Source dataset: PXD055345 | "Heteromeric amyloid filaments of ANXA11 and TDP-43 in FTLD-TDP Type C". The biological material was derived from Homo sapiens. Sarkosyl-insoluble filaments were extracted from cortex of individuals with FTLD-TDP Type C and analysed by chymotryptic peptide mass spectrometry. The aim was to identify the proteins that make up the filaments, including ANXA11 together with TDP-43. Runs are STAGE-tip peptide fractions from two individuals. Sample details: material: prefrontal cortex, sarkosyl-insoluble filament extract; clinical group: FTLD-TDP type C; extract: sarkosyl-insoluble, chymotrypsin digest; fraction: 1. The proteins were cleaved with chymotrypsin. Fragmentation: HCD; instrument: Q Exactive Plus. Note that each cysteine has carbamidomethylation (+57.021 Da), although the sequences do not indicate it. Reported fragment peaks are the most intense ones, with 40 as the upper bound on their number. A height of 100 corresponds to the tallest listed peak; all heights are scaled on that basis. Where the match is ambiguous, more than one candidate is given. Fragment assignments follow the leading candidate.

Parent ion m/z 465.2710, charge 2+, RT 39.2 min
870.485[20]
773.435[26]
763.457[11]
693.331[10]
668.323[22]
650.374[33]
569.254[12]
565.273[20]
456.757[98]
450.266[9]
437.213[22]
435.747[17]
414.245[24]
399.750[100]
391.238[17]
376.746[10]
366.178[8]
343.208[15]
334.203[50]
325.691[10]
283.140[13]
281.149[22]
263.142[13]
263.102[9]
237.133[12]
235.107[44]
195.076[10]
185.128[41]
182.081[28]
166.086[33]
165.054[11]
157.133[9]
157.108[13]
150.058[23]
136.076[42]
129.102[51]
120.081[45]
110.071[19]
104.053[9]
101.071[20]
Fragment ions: 150.06 [y1], 263.14 [y2], 773.44 [y7], 414.25 [b4], 334.20 [b6^2], 650.37 [b6-NH3], 325.69 [b6-NH3^2], 763.46 [b7-NH3], 456.76 [p-NH3^2], 104.05 [immonium M]
Top candidate: RGLSPRLM
P(correct): 99%
Alternatives: -
Chemical formula: C39H72N14O10S | Bond coverage: 4 of 7 | Source protein: Mitochondrial carrier homolog 1 (MTCH1, Q9NZJ7) | Taxon: Homo sapiens | Termini: one end was not made by the enzyme | Order not fixed by the main ion series: G2-S4, P5-R6